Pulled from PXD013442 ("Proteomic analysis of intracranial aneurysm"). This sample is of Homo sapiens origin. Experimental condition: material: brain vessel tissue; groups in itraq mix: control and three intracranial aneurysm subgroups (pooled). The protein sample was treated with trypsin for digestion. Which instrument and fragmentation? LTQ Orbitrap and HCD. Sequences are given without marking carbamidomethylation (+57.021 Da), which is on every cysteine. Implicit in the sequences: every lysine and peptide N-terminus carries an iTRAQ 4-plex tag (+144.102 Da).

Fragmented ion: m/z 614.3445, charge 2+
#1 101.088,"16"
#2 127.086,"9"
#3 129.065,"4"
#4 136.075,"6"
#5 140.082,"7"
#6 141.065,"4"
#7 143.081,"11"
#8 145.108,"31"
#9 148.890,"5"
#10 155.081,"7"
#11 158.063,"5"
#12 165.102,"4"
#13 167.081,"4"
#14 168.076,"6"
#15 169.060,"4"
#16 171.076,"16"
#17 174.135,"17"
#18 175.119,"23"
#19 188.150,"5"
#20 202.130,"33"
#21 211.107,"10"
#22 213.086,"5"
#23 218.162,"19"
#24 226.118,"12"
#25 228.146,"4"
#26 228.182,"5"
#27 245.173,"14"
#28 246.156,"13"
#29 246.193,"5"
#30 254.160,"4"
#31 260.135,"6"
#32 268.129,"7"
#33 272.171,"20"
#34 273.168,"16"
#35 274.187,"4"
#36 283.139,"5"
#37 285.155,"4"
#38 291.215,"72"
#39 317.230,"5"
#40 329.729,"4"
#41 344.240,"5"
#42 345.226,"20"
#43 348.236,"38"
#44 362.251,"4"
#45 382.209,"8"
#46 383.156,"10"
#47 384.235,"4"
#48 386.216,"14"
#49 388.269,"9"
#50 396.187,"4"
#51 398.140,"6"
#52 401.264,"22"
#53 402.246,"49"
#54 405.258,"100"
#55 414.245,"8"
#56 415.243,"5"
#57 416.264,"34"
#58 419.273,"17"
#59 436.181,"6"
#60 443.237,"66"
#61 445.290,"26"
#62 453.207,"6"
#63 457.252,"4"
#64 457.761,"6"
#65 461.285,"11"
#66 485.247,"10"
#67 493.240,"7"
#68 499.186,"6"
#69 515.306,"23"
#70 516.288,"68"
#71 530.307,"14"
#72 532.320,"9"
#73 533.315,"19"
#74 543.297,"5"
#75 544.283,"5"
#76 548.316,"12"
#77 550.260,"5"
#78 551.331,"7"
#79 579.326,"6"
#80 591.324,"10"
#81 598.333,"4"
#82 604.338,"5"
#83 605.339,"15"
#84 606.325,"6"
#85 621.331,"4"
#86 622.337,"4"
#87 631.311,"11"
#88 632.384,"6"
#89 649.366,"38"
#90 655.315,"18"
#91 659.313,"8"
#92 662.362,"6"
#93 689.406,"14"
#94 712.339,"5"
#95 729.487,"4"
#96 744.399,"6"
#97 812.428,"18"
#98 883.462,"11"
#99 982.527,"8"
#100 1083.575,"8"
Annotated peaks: 291.215 (y1 +K); 419.273 (y2 +Q); 548.316 (y3 +E); 649.366 (y4 +T); 812.428 (y5 +Y); 883.462 (y6 +A); 982.527 (y7 +V); 246.156 (b1 +T); 345.226 (b2 +V); 416.264 (b3 +A); 579.326 (b4 +Y); 274.187 (y1-NH3); 401.264 (y2-H2O); 402.246 (y2-NH3); 530.307 (y3-H2O); 662.362 (b5-H2O); 218.162 (a1); 317.230 (a2); 388.269 (a3); 551.331 (a4); 605.339 (prec-H2O(2+)); 136.075 (imm. Y); 145.108 (tag ion)
Peptide call: TVAYTEQK
Match confidence: almost certain
Next best: nothing close
Modifications: only the fixed ones | Molecular formula: C49[13C]6H90N12[15N]2O17 | Calculated monoisotopic mass: 1226.6750 Da | Error: -0.5 ppm | Backbone bonds with an ion: 7 of 7 | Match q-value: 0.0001 | Species: Homo sapiens